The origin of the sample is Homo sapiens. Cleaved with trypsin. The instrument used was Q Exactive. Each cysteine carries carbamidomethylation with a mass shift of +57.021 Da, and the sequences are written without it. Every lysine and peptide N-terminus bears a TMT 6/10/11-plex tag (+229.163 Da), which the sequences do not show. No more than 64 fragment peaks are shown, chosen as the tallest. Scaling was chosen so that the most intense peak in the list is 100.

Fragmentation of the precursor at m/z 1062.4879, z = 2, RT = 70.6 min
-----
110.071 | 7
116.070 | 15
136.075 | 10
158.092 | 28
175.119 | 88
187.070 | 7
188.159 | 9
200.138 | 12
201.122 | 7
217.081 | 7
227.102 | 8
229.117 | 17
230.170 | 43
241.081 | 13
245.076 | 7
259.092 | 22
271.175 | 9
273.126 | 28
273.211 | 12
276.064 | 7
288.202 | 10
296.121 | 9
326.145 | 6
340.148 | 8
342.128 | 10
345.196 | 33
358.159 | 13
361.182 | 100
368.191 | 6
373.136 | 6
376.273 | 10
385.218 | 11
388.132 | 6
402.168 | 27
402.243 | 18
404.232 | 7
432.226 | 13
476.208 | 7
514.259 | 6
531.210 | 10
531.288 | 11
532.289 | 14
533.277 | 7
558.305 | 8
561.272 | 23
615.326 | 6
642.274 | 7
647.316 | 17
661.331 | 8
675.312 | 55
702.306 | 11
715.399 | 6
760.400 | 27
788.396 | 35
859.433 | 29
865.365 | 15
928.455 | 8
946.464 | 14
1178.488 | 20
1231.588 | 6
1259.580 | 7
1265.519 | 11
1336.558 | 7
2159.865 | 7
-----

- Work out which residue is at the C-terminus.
  Arginine, i.e. R.

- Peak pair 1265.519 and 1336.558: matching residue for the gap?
  A residue mass of 71.037, that of alanine (A), matches the observed gap of 71.039.

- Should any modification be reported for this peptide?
  The answer is yes: deamidation on N14.

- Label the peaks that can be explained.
  175.119 -> y_1 +R | 361.182 -> y_3 +GE | 476.208 -> y_4 +N(+0.98) | 702.306 -> y_6 +PE | 865.365 -> y_7 +Y | 1178.488 -> y_10 +PSE | 1265.519 -> y_11 +S | 1336.558 -> y_12 +A | 345.196 -> b_1 +D | 432.226 -> b_2 +S | 561.272 -> b_3 +E | 675.312 -> b_4 +N | 788.396 -> b_5 +L | 859.433 -> b_6 +A | 946.464 -> b_7 +S | 1259.580 -> b_10 +PSE | 158.092 -> y_1-NH3 | 928.455 -> b_7-H2O | 404.232 -> a_2 | 533.277 -> a_3 | 647.316 -> a_4 | 760.400 -> a_5 | 1231.588 -> a_10 | 187.070 -> internal GE | 217.081 -> internal SE | 227.102 -> internal PE | 245.076 -> internal EN(+0.98) | 342.128 -> internal PEN(+0.98) | 136.075 -> immonium Y | 230.170 -> intact tag

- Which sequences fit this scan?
  1. DSENLASPSEYPEN(+0.98)GER	probable

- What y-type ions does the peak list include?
  y1, y3, y4, y6, y7, y10, y11 and y12.

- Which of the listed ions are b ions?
  b1, b2, b3, b4, b5, b6, b7 and b10.

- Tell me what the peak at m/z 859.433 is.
  That's b_6 at m/z 859.433, in other words the first 6 residues (DSENLA), charge 1+.

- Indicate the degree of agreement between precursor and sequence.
  The theoretical value, m/z 1062.4820, yields a relative error of +5.6 ppm.